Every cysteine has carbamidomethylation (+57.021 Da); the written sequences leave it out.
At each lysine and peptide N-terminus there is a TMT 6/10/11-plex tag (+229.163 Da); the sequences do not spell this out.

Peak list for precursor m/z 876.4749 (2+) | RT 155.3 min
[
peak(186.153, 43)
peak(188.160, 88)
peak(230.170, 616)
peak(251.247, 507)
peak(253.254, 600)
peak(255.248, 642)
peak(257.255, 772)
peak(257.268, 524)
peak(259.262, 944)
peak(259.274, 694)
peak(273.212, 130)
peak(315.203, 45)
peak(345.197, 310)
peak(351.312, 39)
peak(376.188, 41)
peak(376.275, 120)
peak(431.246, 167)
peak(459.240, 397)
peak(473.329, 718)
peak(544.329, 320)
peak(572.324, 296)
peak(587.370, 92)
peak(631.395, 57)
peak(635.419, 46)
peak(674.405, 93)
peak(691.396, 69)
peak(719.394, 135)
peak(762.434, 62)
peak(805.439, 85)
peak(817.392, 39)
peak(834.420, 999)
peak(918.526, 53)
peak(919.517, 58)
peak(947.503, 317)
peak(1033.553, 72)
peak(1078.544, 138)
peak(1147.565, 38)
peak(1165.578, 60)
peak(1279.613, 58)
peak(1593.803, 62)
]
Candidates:
- DNLFDLMSNPK (confidence 0.99)
Modified residues: only the fixed ones
Calculated monoisotopic mass: 1750.9330 Da
Error: +1.3 ppm
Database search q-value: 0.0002
Protein match: Vitellogenin (MGAL_10B083961, A0A8B6F3S5)
Position in protein: 1330-1340
Precursor neutral mass: 1750.935 Da
Residues whose order the peaks leave open: none
What each peak is: 376.275 = y1, 473.329 = y2, 587.370 = y3, 674.405 = y4, 805.439 = y5, 918.526 = y6, 1033.553 = y7, 345.197 = b1, 459.240 = b2, 572.324 = b3, 719.394 = b4, 834.420 = b5, 947.503 = b6, 1078.544 = b7, 1165.578 = b8, 1279.613 = b9, 817.392 = b5-NH3, 1147.565 = b8-H2O, 431.246 = a2, 544.329 = a3, 691.396 = a4, 376.188 = int(LFD), 230.170 = whole tag

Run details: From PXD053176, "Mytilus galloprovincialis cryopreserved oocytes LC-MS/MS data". Biological source: Mytilus galloprovincialis. The sample: material: oocytes; multiplexed conditions: seawater control, DMSO 1.5 M, ethylene glycol 1.5 M, each cryoprotectant with flash freezing or monitored slow freezing; fraction: 6. The proteins were cleaved with trypsin. Data were collected on LTQ Orbitrap Elite.